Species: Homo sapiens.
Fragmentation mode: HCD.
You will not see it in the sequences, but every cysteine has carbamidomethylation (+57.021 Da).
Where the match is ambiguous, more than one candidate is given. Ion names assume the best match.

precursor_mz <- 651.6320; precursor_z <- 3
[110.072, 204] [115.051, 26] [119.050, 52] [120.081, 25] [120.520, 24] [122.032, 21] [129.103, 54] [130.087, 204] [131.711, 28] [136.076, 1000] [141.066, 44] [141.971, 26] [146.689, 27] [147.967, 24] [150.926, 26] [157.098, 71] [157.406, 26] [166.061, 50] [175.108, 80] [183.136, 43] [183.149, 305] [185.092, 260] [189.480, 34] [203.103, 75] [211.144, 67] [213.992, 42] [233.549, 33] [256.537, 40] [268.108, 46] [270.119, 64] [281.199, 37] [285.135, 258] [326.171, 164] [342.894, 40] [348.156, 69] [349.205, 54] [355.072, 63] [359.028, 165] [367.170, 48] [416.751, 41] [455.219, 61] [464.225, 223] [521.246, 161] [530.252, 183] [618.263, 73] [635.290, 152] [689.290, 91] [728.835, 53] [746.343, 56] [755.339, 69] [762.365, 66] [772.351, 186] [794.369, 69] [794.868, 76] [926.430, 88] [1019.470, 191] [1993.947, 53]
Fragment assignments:
- y2 +HN, 270.119
- y3 +P, 367.170
- y4 +P, 464.225
- y5 +G, 521.246
- y6 +N, 635.290
- y7 +H, 772.351
- y12(2+), 689.290
- y14(2+) +PI, 794.369
- y16(2+) +TY, 926.430
- b2 +TT, 203.103
- y1-H2O, 115.051
- y6-NH3, 618.263
- y14-CH4SO(2+), 762.365
- b2-H2O, 185.092
- b3-H2O, 348.156
- a2, 175.108
- internal PI-CO, 183.149
- internal PI, 211.144
- internal PID, 326.171
- immonium H, 110.072
- immonium Y, 136.076
- y14(2+)+i, 794.868
Leading candidate: TTYPIDETM[Oxidation]IHNGPPHN
Estimated probability: 0.99
Calculated mass: 1951.8734 Da | Matched intensity: 61% | Bonds covered: 10 of 16 | Source protein: GDP-L-fucose synthase (GFUS, Q13630) | Protein positions: 122-138 | Neutral mass: 1951.874 Da | Residues whose order the peaks leave open: P4-I5, D6-I10, H16-N17